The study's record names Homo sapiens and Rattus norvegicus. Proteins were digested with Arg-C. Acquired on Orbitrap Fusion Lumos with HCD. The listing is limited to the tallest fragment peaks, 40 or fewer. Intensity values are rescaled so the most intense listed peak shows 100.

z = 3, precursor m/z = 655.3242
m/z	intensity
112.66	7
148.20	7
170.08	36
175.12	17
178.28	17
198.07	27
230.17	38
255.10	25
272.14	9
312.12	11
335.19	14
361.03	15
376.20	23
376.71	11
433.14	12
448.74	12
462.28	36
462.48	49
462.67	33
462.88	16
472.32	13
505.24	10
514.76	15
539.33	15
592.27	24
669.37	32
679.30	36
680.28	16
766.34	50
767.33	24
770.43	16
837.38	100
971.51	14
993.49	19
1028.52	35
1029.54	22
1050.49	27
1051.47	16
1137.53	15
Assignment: [TMT6plex]-PGGK[Succinyl]TGSGGVASSSESNR
Reliability: highly likely
Formula: C75[13C]4H131N24[15N]O33
Theoretical neutral mass: 1962.9446 Da
Precursor error: +3.2 ppm
Explained intensity: 55%
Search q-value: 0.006
Measured neutral mass: 1962.951 Da
Annotation: 175.12 is y1, 230.17 is whole tag, 272.14 is y2-NH3, 335.19 is b4^2+, 376.20 is y3, 376.71 is b5-H2O^2+, 448.74 is b7-H2O^2+, 505.24 is y4, 514.76 is b9^2+, 592.27 is y5, 669.37 is b4, 679.30 is y6, 766.34 is y7, 770.43 is b5, 837.38 is y8, 971.51 is b8, 1028.52 is b9, 1050.49 is y11, 1137.53 is y12